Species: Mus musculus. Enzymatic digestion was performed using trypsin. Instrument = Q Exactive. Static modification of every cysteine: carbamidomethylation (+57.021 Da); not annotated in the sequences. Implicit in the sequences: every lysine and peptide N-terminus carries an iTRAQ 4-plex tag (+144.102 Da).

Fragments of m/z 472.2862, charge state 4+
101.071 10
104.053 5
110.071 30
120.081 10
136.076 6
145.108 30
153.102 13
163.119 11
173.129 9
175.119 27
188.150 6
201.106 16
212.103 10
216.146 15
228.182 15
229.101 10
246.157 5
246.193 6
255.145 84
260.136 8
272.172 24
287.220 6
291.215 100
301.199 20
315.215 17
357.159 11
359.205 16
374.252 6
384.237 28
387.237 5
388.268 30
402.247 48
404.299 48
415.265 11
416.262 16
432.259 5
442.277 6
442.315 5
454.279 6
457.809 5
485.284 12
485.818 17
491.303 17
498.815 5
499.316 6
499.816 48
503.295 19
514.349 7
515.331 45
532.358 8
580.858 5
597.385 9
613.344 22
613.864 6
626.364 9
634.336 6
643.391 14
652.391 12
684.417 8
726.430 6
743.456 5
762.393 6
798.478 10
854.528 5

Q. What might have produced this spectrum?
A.
1) AVSPNLKPMQQIK, near certain

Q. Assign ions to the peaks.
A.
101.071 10 imm. Q
104.053 5 imm. M
110.071 30 none
120.081 10 none
136.076 6 none
145.108 30 tag ion
153.102 13 none
163.119 11 none
173.129 9 none
175.119 27 none
188.150 6 a1+
201.106 16 internal PM-CO
212.103 10 internal PN
216.146 15 b1+
228.182 15 none
229.101 10 internal PM
246.157 5 none
246.193 6 none
255.145 84 none
260.136 8 none
272.172 24 none
287.220 6 a2+
291.215 100 y1+
301.199 20 none
315.215 17 b2+
357.159 11 internal PMQ
359.205 16 none
374.252 6 a3+
384.237 28 b3-H2O+
387.237 5 none
388.268 30 none
402.247 48 b3+
404.299 48 y2+
415.265 11 none
416.262 16 none
432.259 5 none
442.277 6 none
442.315 5 none
454.279 6 none
457.809 5 none
485.284 12 none
485.818 17 none
491.303 17 b7-NH3++
498.815 5 none
499.316 6 none
499.816 48 b7++
503.295 19 none
514.349 7 y3-H2O+
515.331 45 y3-NH3+
532.358 8 y3+
580.858 5 y7++
597.385 9 internal PNLK
613.344 22 b5+
613.864 6 b9++
626.364 9 none
634.336 6 none
643.391 14 y4-NH3+
652.391 12 none
684.417 8 none
726.430 6 b6+
743.456 5 none
762.393 6 none
798.478 10 none
854.528 5 none

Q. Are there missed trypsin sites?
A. Count: 0.